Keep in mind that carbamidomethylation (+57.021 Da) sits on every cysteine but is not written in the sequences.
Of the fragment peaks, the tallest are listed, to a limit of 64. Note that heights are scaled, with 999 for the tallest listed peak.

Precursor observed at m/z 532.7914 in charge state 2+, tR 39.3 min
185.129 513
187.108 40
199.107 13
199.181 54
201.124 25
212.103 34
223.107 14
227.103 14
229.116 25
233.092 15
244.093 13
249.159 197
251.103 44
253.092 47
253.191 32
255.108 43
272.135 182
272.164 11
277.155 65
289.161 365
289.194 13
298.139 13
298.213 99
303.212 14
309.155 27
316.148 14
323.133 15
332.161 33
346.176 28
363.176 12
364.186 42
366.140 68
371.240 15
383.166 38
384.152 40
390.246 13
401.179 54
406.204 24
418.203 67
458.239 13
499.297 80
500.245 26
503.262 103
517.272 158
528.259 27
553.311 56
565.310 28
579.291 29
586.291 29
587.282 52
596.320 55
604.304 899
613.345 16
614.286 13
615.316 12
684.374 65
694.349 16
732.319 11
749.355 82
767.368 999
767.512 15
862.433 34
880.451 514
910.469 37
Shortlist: {"ALLYSVENR": "99%"}
Modifications: none; Precursor mass error: +1.9 ppm; Intensity explained: 80%; Bonds covered: 6 of 8; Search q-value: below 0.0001; Source protein: Clathrin heavy chain (LMXM_36_1630, E9AST4); Order not fixed by the main ion series: A1-L2, N8-R9
Annotation:
b2: 185.129
internal-SV: 187.108
internal-VE-CO: 201.124
internal-YS-CO: 223.107
internal-VE: 229.116
internal-YS-H2O: 233.092
internal-EN: 244.093
internal-LY-CO: 249.159
internal-YS: 251.103
y2-NH3: 272.135
internal-LY: 277.155
y2: 289.161
internal-SVE-H2O: 298.139
b3: 298.213
internal-SVE: 316.148
internal-LYS-H2O: 346.176
internal-LYS: 364.186
y3-NH3: 401.179
y3: 418.203
y4-NH3: 500.245
y4: 517.272
y5-H2O: 586.291
y5-NH3: 587.282
y5: 604.304
y6-H2O: 749.355
y6: 767.368
y7-H2O: 862.433
y7: 880.451

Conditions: The analysed material came from Leishmania mexicana MHOM/GT/2001/U1103. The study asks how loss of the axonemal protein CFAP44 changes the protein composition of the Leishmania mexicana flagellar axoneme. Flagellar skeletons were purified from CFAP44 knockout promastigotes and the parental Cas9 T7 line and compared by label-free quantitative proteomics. Sample conditions: strain: MHOM/GT/2001/U1103 Cas9 T7; material: flagellar skeletons (axonemes) of promastigotes; genotype: parental (Cas9 T7); extract: detergent- and salt-insoluble flagellar skeleton fraction. Proteolysis was carried out with trypsin. Fragmentation: HCD; instrument: Q Exactive.